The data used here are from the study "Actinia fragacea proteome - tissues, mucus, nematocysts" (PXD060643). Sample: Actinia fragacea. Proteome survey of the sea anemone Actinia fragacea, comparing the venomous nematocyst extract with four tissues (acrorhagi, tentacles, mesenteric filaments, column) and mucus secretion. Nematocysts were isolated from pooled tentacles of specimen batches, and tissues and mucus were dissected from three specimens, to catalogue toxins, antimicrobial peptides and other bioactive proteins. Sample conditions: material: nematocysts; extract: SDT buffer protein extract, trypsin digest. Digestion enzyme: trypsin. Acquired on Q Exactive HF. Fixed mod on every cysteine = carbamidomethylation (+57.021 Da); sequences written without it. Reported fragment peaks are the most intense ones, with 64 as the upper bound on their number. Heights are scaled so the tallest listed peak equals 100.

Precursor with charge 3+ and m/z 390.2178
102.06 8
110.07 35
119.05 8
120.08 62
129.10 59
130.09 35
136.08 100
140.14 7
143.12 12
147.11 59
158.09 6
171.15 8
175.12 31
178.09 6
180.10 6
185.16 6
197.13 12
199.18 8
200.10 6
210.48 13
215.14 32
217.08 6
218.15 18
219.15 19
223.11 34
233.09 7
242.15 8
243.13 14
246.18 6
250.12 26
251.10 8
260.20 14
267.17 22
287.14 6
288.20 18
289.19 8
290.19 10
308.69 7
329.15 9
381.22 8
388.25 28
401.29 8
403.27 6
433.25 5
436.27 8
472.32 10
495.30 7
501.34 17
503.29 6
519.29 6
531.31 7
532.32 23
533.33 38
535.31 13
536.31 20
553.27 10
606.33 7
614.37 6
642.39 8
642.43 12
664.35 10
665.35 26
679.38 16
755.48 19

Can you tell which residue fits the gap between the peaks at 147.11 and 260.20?
The spacing comes out at 113.09. That corresponds to leucine or isoleucine (L/I), residue mass 113.08.

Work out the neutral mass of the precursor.
A neutral mass of 1167.632 Da follows from (m/z − 1.00728) × 3.

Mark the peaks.
147.11 = y1 | 260.20 = y2 | 642.39 = y5 | 755.48 = y6 | 503.29 = y8²⁺ | 251.10 = b2 | 129.10 = y1-H2O | 130.09 = y1-NH3 | 233.09 = b2-H2O | 223.11 = a2 | 102.06 = imm E | 136.08 = imm Y

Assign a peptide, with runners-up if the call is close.
YSYLERPIK
Assignment confidence: 0.99

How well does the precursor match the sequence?
Taking 390.2169 as the calculated m/z, the error equals +2.4 ppm.

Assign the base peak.
m/z 136.08: imm Y, the immonium ion of tyrosine.

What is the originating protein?
Ubiquitin carboxyl-terminal hydrolase (LOC116292686, A0A6P8HTE0, Actinia tenebrosa), residues 913 to 921.